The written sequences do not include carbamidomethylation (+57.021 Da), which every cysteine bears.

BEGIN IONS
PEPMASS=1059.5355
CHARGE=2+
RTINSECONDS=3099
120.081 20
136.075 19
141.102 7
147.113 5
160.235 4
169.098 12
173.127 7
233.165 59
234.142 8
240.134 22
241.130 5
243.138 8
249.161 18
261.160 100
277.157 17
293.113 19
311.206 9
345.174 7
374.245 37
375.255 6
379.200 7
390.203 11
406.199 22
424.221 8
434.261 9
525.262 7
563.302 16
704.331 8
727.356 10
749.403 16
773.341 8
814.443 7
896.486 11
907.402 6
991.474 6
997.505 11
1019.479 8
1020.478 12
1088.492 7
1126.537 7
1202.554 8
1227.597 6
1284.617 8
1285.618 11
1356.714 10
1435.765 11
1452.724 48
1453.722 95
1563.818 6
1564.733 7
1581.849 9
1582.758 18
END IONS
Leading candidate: LFLYEPAGTETFSVESISK
Assignment confidence: secure
Chemical formula: C98H148N20O32 | Monoisotopic mass: 2117.0569 Da | Explained intensity: 56% | Bonds covered: 12 of 18 | Source protein: N-acyl-aromatic-L-amino acid amidohydrolase (carboxylate-forming) (Acy3, Q91XE4) | Position in protein: 153-171 | Species: Mus musculus
Peak assignments: 120.081: imm(F); 136.075: imm(Y); 141.102: int PA-CO; 147.113: y1; 169.098: int PA; 233.165: a2; 234.142: y2; 261.160: b2; 293.113: int YE; 374.245: b3; 406.199: int LYE; 424.221: int FLY; 434.261: y4; 563.302: y5; 749.403: y7; 896.486: y8; 997.505: y9; 1227.597: y11; 1284.617: y12; 1285.618: y12 M+1; 1452.724: y14; 1564.733: y15-NH3

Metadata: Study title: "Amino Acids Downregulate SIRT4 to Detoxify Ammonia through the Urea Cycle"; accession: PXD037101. Sample organism: Mus musculus. The sample: material: liver; extract: carbamyl-lysine peptide immunoenrichment. Peptides were produced with trypsin as the protease. Spectra were recorded on Orbitrap Fusion Lumos using HCD fragmentation.